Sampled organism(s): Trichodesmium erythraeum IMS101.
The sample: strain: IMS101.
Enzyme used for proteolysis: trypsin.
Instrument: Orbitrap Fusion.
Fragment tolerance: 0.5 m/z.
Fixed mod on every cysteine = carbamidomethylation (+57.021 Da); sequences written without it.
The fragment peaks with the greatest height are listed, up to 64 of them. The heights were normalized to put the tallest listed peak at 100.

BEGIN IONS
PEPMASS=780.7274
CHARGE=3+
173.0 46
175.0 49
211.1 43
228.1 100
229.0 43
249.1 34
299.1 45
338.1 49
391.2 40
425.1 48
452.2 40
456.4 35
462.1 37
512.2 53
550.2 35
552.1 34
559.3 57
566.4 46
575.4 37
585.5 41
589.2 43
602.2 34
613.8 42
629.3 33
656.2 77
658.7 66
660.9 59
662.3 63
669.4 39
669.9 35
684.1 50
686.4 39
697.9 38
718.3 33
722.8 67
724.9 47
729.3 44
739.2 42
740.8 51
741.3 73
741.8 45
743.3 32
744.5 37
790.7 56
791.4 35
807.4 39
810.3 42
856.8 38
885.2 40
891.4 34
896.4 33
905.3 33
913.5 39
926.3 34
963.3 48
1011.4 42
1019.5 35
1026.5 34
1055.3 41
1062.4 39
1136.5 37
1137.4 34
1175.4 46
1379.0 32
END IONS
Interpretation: INYAPILQNLM[Oxidation]QDANISSYR (confidence 99%)
Molecular formula: C102H162N28O33S
Mass error: +1.0 ppm
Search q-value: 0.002
Protein match: HTH cro/C1-type domain-containing protein (Tery_0919, Q117K7)
Species: Trichodesmium erythraeum
Order not fixed by the main ion series: I1-N2, I6-Q8, N9-D13, N15-I16
Fragment matches:
175.0: y1
338.1: y2
425.1: y3
512.2: y4
739.2: y6
810.3: y7
891.4: y15²⁺
228.1: b2
391.2: b3
462.1: b4
559.3: b5
913.5: b8